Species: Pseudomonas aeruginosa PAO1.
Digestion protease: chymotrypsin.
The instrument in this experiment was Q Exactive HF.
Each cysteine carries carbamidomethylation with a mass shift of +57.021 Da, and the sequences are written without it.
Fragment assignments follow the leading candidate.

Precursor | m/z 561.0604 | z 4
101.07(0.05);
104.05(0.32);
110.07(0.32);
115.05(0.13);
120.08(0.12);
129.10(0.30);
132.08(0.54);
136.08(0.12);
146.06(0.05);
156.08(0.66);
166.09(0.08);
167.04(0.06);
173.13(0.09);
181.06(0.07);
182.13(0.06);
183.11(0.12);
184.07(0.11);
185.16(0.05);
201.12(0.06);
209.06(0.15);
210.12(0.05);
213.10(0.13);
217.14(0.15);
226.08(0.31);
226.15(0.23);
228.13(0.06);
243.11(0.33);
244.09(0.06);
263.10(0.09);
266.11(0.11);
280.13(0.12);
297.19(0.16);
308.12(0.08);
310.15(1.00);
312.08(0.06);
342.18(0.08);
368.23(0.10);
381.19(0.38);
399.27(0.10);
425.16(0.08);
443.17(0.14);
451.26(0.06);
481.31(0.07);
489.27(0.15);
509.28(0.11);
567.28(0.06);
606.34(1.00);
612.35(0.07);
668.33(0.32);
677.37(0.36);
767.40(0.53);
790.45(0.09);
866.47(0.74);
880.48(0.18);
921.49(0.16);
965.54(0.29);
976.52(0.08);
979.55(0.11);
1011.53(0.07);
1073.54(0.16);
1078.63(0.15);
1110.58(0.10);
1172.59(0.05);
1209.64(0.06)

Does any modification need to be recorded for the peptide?
No modification to report.

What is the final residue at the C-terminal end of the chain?
H, that is, histidine.

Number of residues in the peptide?
21 residues long.

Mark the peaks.
156.08 y1; 213.10 y2; 310.15 y3; 381.19 y4; 509.28 y5; 606.34 y6; 677.37 y7; 790.45 y8; 921.49 y9; 243.11 b2; 342.18 b3; 226.08 b2-NH3; 976.52 b9-NH3; 226.15 internal PK; 228.13 internal QV; 297.19 internal APK; 368.23 internal APKA; 451.26 internal PKAPG; 668.33 internal PRADLD; 101.07 immonium Q; 104.05 immonium M; 110.07 immonium H

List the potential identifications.
NQVVPRADLDVIMIAPKAPGH
Conf.: 99%

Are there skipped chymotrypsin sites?
n = 1; after L9.

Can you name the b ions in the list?
b2 and b3.

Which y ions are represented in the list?
y1, y2, y3, y4, y5, y6, y7, y8 and y9.